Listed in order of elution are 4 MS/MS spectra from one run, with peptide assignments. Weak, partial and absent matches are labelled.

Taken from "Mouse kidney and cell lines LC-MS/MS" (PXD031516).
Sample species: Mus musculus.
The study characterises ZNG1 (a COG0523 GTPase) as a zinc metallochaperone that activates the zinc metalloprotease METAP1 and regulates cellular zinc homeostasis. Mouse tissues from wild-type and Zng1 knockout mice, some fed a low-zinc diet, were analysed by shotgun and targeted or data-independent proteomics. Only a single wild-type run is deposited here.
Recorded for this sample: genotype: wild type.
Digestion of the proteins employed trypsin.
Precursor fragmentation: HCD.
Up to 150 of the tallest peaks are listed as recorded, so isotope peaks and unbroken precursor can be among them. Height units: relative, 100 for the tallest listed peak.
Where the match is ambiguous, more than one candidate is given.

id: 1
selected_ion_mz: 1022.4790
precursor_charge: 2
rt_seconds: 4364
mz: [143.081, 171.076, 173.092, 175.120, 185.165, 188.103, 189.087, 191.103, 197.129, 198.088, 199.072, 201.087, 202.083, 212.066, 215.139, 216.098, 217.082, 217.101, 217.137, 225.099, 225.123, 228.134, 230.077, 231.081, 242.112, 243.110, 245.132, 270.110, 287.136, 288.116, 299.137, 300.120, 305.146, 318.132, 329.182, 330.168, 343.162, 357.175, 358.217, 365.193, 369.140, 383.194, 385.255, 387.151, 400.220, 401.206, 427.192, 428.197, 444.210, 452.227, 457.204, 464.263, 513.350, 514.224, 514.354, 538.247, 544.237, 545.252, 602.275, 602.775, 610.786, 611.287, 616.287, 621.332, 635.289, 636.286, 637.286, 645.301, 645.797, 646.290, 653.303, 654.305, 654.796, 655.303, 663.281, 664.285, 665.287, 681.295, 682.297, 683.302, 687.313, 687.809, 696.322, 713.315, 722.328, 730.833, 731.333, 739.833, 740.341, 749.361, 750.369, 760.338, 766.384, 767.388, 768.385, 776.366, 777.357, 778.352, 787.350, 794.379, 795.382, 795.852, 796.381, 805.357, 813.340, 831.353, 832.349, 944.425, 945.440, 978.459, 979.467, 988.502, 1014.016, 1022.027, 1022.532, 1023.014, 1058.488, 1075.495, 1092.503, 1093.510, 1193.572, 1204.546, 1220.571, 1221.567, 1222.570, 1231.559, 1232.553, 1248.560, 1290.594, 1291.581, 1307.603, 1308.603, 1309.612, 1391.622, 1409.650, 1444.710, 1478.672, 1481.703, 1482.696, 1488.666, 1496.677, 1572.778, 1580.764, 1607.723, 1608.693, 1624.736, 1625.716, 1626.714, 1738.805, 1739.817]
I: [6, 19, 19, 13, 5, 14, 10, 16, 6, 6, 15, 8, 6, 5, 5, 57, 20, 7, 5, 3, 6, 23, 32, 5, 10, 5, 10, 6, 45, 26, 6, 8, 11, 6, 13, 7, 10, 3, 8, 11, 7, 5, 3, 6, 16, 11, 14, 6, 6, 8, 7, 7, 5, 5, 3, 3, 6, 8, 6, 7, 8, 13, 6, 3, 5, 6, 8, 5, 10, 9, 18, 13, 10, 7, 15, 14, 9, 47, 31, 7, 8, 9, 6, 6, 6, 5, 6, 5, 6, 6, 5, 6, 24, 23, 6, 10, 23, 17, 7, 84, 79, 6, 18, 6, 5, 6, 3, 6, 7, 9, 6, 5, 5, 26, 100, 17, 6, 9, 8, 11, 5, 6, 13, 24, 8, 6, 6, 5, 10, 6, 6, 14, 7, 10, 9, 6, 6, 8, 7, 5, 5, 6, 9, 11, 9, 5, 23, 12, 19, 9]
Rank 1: DNLNSHLPSN(+0.98)QSTSELNTA with an M+1 precursor
Assignment confidence: low, 50%
Next best: DNLNSHLPSNQSTSELNTA with an M+2 precursor - very low, 25%; DNLNSHLPSNQ(+0.98)STSELNTA with an M+1 precursor - very low, 15%
Protein match: Cyclin-dependent kinase 6 (Cdk6, Q64261)
Species: Mus musculus
What each peak is (first sequence): 191.103 (y2+) | 305.146 (y3+) | 230.077 (b2+) | 343.162 (b3+) | 457.204 (b4+) | 544.237 (b5+) | 681.295 (b6+) | 794.379 (b7+) | 978.459 (b9+) | 1221.567 (b11+) | 611.287 (b11++) | 654.796 (b12++) | 1409.650 (b13+) | 1496.677 (b14+) | 1625.716 (b15+) | 1738.805 (b16+) | 173.092 (y2-H2O+) | 287.136 (y3-H2O+) | 288.116 (y3-NH3+) | 400.220 (y4-H2O+) | 401.206 (y4-NH3+) | 616.287 (y6-H2O+) | 805.357 (y8-NH3+) | 1231.559 (y12-H2O+) | 1481.703 (y14-H2O+) | 212.066 (b2-H2O+) | 663.281 (b6-H2O+) | 776.366 (b7-H2O+) | 777.357 (b7-NH3+) | 1075.495 (b10-H2O+) | 538.247 (b10-H2O++) | 602.275 (b11-H2O++) | 602.775 (b11-NH3++) | 645.797 (b12-H2O++) | 646.290 (b12-NH3++) | 1391.622 (b13-H2O+) | 696.322 (b13-H2O++) | 1478.672 (b14-H2O+) | 739.833 (b14-H2O++) | 1608.693 (b15-NH3+) | 202.083 (a2+) | 653.303 (a6+) | 766.384 (a7+) | 171.076 (ST-H2O internal) | 188.103 (QS-CO internal) | 189.087 (ST internal) | 198.088 (QS-H2O internal) | 199.072 (SE-H2O internal) | 216.098 (QS internal) | 217.082 (SE internal) | 225.099 (SH internal) | 228.134 (NL internal) | 300.120 (PSN(+0.98) internal) | 318.132 (TSE internal) | 329.182 (LNT internal) | 330.168 (SEL internal) | 357.175 (ELN internal) | 444.210 (SELN internal) | 452.227 (LNSH internal) | 217.101 (QS internal 13C) | 231.081 (b2+ 13C) | 654.305 (a6+ 13C) | 655.303 (b12++ 13C) | 664.285 (b6-H2O+ 13C) | 665.287 (b6-H2O+ 13C2) | 682.297 (b6+ 13C) | 683.302 (b6+ 13C2) | 740.341 (b14-H2O++ 13C) | 767.388 (a7+ 13C) | 768.385 (a7+ 13C2) | 795.382 (b7+ 13C) | 796.381 (b7+ 13C2) | 979.467 (b9+ 13C) | 1222.570 (b11+ 13C) | 1232.553 (y12-H2O+ 13C) | 1482.696 (y14-H2O+ 13C) | 1626.714 (b15+ 13C) | 1739.817 (b16+ 13C)

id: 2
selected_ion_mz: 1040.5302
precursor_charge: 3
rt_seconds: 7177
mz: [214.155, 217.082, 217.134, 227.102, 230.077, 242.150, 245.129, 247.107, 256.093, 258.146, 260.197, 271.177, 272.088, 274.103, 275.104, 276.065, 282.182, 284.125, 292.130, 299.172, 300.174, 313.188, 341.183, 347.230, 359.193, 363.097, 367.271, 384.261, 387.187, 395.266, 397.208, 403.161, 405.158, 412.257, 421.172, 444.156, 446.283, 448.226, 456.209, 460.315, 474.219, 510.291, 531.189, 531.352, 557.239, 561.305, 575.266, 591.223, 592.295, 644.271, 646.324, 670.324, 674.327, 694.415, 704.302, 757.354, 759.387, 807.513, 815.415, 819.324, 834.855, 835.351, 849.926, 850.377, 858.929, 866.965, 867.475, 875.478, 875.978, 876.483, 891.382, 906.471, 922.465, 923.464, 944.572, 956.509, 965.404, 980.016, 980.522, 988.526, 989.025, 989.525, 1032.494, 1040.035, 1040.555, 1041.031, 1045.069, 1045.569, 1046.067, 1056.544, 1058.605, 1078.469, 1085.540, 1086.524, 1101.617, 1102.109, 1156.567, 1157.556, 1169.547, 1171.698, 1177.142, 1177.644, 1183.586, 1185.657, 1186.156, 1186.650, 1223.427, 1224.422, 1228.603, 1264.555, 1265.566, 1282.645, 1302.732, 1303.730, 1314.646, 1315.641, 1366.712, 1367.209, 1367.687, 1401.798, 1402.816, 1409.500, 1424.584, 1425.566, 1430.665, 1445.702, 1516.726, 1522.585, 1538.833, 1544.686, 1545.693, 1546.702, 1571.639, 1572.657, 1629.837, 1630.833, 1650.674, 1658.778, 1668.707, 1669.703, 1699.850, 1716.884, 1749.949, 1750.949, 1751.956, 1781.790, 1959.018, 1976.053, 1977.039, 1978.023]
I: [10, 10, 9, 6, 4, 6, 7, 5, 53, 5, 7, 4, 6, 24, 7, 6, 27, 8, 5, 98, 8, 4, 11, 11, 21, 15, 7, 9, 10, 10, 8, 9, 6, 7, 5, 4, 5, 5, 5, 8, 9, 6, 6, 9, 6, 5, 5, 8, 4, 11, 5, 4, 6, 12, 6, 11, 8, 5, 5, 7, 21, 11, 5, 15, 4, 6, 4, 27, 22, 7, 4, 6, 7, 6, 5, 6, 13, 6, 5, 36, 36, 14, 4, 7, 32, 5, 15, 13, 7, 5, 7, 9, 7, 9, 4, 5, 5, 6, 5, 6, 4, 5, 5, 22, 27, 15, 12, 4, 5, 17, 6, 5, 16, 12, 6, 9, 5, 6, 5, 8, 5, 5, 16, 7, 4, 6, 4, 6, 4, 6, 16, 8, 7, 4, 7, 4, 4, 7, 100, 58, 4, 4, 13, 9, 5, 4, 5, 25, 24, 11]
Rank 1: DTGISC(+57.02)DPALLPEPNHVMLNHLYALSIK with an M+1 precursor
Assignment confidence: high, 99%
Cleavages seen: 18 of 27
Protein match: 5'-AMP-activated protein kinase subunit beta-1 (Prkab1, Q9R078)
Species: Mus musculus
What each peak is: 260.197 (y2+) | 347.230 (y3+) | 460.315 (y4+) | 531.352 (y5+) | 694.415 (y6+) | 1058.605 (y9+) | 1171.698 (y10+) | 1302.732 (y11+) | 1401.798 (y12+) | 1749.949 (y15+) | 875.478 (y15++) | 1976.053 (y17+) | 988.526 (y17++) | 1045.069 (y18++) | 1101.617 (y19++) | 1185.657 (y21++) | 1366.712 (y24++) | 217.082 (b2+) | 274.103 (b3+) | 387.187 (b4+) | 474.219 (b5+) | 866.965 (y15-NH3++) | 1959.018 (y17-NH3+) | 980.016 (y17-NH3++) | 256.093 (b3-H2O+) | 456.209 (b5-H2O+) | 359.193 (a4+) | 258.146 (GIS internal) | 282.182 (PAL internal) | 284.125 (DPA internal) | 363.097 (SC(+57.02)D internal) | 395.266 (PALL internal) | 397.208 (DPAL internal) | 444.156 (C(+57.02)DPA internal) | 674.327 (PEPNHV internal) | 275.104 (b3+ 13C) | 875.978 (y15++ 13C) | 876.483 (y15++ 13C2) | 980.522 (y17-NH3++ 13C) | 989.025 (y17++ 13C) | 989.525 (y17++ 13C2) | 1045.569 (y18++ 13C) | 1046.067 (y18++ 13C2) | 1186.156 (y21++ 13C) | 1186.650 (y21++ 13C2) | 1303.730 (y11+ 13C) | 1367.209 (y24++ 13C) | 1750.949 (y15+ 13C) | 1751.956 (y15+ 13C2)

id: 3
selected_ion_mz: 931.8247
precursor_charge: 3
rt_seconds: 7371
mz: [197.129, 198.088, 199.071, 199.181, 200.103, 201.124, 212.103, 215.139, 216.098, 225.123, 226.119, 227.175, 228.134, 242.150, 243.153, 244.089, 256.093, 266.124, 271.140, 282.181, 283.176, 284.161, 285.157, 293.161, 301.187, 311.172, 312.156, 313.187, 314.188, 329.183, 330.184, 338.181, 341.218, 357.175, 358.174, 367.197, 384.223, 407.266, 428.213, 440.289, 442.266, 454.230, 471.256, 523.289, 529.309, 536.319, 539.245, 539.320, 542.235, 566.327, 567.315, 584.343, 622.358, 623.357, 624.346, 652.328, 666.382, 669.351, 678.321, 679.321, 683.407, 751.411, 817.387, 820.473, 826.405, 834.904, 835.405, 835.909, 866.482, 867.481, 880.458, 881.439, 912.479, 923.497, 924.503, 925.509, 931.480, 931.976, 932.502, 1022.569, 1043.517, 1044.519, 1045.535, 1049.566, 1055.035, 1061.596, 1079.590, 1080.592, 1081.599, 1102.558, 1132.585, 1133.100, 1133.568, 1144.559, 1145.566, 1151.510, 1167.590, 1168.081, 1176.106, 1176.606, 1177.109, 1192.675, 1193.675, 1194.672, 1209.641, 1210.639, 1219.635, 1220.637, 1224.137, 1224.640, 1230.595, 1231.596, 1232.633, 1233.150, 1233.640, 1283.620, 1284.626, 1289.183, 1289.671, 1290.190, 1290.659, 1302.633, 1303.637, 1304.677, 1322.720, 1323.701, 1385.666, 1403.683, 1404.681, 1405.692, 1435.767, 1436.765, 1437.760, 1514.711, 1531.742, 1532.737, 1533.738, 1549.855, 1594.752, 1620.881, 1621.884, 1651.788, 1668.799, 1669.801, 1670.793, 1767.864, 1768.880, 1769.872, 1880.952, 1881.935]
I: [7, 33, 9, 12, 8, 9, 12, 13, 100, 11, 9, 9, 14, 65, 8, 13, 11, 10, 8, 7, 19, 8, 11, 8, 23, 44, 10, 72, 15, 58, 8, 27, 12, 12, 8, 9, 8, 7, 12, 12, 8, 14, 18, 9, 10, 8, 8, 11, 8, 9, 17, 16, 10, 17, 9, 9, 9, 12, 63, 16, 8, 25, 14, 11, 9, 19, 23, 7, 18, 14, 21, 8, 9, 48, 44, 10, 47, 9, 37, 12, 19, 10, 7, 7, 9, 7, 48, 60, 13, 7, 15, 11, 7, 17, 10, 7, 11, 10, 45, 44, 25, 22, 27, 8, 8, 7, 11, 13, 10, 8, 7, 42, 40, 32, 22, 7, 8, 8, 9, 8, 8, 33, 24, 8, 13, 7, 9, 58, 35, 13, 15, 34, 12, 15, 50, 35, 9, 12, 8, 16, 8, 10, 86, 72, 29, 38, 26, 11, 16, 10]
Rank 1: NTLLSGVNLLVHQTASTYEQSTFLR with an M+1 precursor
Assignment confidence: high, 99%
Cleavages seen: 17 of 24
Protein match: E3 ubiquitin-protein ligase listerin (Ltn1, Q6A009)
Species: Mus musculus
What each peak is: 536.319 (y4+) | 623.357 (y5+) | 751.411 (y6+) | 880.458 (y7+) | 1043.517 (y8+) | 1144.559 (y9+) | 1231.596 (y10+) | 1302.633 (y11+) | 1403.683 (y12+) | 1531.742 (y13+) | 1668.799 (y14+) | 834.904 (y14++) | 1767.864 (y15+) | 1880.952 (y16+) | 1132.585 (y20++) | 1176.106 (y21++) | 1289.183 (y23++) | 216.098 (b2+) | 329.183 (b3+) | 442.266 (b4+) | 1284.626 (y11-H2O+) | 1385.666 (y12-H2O+) | 1514.711 (y13-NH3+) | 1167.590 (y21-NH3++) | 1224.137 (y22-NH3++) | 198.088 (b2-H2O+) | 199.071 (b2-NH3+) | 311.172 (b3-H2O+) | 312.156 (b3-NH3+) | 622.358 (b12-H2O++) | 866.482 (b17-H2O++) | 301.187 (a3+) | 197.129 (TL-H2O internal) | 199.181 (LL-CO internal) | 201.124 (LS internal) | 215.139 (TL internal) | 227.175 (LL internal) | 228.134 (NL internal) | 266.124 (HQ internal) | 271.140 (GVN internal) | 341.218 (NLL internal) | 358.174 (SGVN internal) | 384.223 (GVNL internal) | 440.289 (VNLL internal) | 330.184 (b3+ 13C) | 835.405 (y14++ 13C) | 835.909 (y14++ 13C2) | 1044.519 (y8+ 13C) | 1145.566 (y9+ 13C) | 1176.606 (y21++ 13C) | 1177.109 (y21++ 13C2) | 1224.640 (y22-NH3++ 13C) | 1303.637 (y11+ 13C) | 1404.681 (y12+ 13C) | 1405.692 (y12+ 13C2) | 1532.737 (y13+ 13C) | 1533.738 (y13+ 13C2) | 1669.801 (y14+ 13C) | 1670.793 (y14+ 13C2) | 1768.880 (y15+ 13C) | 1769.872 (y15+ 13C2)

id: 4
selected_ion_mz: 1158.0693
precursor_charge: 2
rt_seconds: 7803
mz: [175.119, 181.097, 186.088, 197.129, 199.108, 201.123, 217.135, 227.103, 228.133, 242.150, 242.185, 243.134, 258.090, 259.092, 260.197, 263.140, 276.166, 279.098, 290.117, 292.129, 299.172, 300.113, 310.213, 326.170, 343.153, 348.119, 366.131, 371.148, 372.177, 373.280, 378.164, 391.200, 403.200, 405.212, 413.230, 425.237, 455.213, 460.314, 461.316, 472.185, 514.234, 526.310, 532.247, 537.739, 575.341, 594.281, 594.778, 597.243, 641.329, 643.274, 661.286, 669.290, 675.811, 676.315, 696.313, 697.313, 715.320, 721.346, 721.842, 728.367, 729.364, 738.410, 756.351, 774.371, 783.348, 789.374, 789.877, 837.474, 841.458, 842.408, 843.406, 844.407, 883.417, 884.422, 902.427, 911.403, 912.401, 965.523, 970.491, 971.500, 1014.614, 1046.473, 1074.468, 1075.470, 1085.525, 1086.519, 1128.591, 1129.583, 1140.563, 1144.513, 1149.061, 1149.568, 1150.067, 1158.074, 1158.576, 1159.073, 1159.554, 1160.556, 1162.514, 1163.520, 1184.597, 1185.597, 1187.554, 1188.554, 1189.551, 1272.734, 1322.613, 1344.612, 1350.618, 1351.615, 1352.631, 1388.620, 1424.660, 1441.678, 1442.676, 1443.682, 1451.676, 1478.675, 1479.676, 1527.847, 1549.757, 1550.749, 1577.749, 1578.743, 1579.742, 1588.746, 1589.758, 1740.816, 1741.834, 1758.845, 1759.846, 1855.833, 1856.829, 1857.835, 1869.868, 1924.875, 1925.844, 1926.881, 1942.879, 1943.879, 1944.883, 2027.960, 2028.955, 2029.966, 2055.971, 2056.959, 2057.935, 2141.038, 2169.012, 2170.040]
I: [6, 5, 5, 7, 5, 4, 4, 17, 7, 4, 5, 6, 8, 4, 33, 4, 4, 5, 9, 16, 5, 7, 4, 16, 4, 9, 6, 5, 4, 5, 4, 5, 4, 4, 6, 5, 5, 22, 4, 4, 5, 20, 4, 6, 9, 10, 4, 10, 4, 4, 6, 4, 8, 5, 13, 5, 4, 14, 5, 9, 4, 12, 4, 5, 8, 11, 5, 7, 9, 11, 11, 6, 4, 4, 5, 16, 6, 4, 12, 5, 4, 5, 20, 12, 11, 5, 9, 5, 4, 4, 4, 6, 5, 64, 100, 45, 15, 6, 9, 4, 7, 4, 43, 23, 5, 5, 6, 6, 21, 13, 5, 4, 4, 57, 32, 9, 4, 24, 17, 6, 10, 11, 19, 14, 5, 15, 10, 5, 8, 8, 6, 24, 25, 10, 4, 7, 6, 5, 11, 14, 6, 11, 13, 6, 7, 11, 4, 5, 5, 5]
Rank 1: C(+39.99)RAPEVSQYIYQVYDSILK
Assignment confidence: medium, 75%
What each peak is: 260.197 (y2+) | 373.280 (y3+) | 460.314 (y4+) | 575.341 (y5+) | 738.410 (y6+) | 837.474 (y7+) | 965.523 (y8+) | 1128.591 (y9+) | 300.113 (b2+) | 371.148 (b3+) | 597.243 (b5+) | 696.313 (b6+) | 783.348 (b7+) | 911.403 (b8+) | 1074.468 (b9+) | 537.739 (b9++) | 1187.554 (b10+) | 594.281 (b10++) | 1350.618 (b11+) | 675.811 (b11++) | 1478.675 (b12+) | 1577.749 (b13+) | 789.374 (b13++) | 1740.816 (b14+) | 1855.833 (b15+) | 1942.879 (b16+) | 2055.971 (b17+) | 2169.012 (b18+) | 242.185 (y2-H2O+) | 1924.875 (b16-H2O+) | 1925.844 (b16-NH3+) | 343.153 (a3+) | 1046.473 (a9+) | 1159.554 (a10+) | 1322.613 (a11+) | 1549.757 (a13+) | 2027.960 (a17+) | 2141.038 (a18+) | 1149.061 (p-H2O++) | 1149.568 (p-NH3++) | 1158.074 (p++) | 199.108 (PE-CO internal) | 201.123 (SI internal) | 227.103 (PE internal) | 228.133 (QV internal) | 263.140 (VY internal) | 279.098 (YD internal) | 292.129 (QY internal) | 326.170 (PEV internal) | 348.119 (YDS-H2O internal) | 366.131 (YDS internal) | 378.164 (VYD internal) | 391.200 (YQV internal) | 405.212 (QYI internal) | 461.316 (y4+ 13C) | 594.778 (b10++ 13C) | 676.315 (b11++ 13C) | 697.313 (b6+ 13C) | 789.877 (b13++ 13C) | 912.401 (b8+ 13C) | 1075.470 (b9+ 13C) | 1150.067 (p-NH3++ 13C) | 1158.576 (p++ 13C) | 1159.073 (p++ 13C2) | 1160.556 (a10+ 13C) | 1188.554 (b10+ 13C) | 1189.551 (b10+ 13C2) | 1351.615 (b11+ 13C) | 1479.676 (b12+ 13C) | 1550.749 (a13+ 13C) | 1578.743 (b13+ 13C) | 1579.742 (b13+ 13C2) | 1856.829 (b15+ 13C) | 1857.835 (b15+ 13C2) | 1943.879 (b16+ 13C) | 1944.883 (b16+ 13C2) | 2028.955 (a17+ 13C) | 2029.966 (a17+ 13C2) | 2056.959 (b17+ 13C)